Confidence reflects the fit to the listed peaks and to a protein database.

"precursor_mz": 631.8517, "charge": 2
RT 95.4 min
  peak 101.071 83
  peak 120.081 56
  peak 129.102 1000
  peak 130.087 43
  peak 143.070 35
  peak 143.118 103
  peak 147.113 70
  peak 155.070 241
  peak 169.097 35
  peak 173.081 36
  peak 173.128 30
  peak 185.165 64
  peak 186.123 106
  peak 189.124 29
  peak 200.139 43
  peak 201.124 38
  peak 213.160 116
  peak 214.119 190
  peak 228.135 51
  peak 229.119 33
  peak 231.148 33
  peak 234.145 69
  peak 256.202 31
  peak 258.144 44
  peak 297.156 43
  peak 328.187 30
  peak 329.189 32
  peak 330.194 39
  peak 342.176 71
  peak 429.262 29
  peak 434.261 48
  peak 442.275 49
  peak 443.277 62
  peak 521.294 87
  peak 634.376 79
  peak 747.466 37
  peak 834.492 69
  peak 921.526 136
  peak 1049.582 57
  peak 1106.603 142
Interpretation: (+57.02)-VGQSSLLSSLSK [85%]
Modifications: carbamidomethylation on the N-terminus; Mass error: +0.8 ppm; Bond coverage: 10 of 11; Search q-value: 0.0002; Source protein: Gasdermin-A (GSDMA, Q96QA5); Position in protein: 277-288; Protein's organism: Homo sapiens
Fragment assignments: 101.071 [immonium Q] | 129.102 [a1] | 130.087 [y1-17] | 147.113 [y1] | 173.128 [SL-28 internal] | 186.123 [a2] | 201.124 [SL internal] | 214.119 [b2] | 234.145 [y2] | 342.176 [b3] | 434.261 [y4] | 521.294 [y5] | 634.376 [y6] | 747.466 [y7] | 834.492 [y8] | 921.526 [y9] | 1049.582 [y10] | 1106.603 [y11]

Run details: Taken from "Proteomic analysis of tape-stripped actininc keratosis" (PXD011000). The biological material was derived from Homo sapiens. Proteolysis: trypsin. Recorded with HCD fragmentation (instrument: Q Exactive).